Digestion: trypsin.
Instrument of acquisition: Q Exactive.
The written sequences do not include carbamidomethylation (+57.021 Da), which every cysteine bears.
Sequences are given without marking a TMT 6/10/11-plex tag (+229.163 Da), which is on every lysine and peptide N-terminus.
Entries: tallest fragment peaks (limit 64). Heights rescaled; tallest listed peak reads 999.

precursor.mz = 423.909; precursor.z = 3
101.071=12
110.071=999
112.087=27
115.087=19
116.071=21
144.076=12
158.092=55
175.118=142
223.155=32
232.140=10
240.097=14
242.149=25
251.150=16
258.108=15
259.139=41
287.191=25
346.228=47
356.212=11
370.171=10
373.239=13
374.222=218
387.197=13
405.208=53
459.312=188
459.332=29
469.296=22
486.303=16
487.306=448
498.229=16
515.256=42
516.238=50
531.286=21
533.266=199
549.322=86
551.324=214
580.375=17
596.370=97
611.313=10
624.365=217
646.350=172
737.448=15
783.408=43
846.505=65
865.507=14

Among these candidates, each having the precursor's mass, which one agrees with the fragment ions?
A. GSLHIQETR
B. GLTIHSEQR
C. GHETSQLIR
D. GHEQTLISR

Answer: A
Matches among the b and y ions: 11 for A, 2 for B, 2 for C and 2 for D.

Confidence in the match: firm, 99%
Annotation: 101.071 immonium Q; 110.071 immonium H; 112.087 immonium R-NH3; 158.092 y1-NH3; 175.118 y1; 223.155 internal LH-CO; 240.097 internal QE-H2O; 242.149 internal IQ; 251.150 internal LH; 258.108 internal QE; 259.139 y2-NH3; 287.191 b1; 346.228 a2; 356.212 b2-H2O; 374.222 b2; 387.197 y3-H2O; 405.208 y3; 459.312 a3; 469.296 b3-H2O; 487.306 b3; 515.256 y4-H2O; 516.238 y4-NH3; 533.266 y4; 596.370 a4; 624.365 b4; 646.350 y5; 737.448 b5; 783.408 y6; 865.507 b6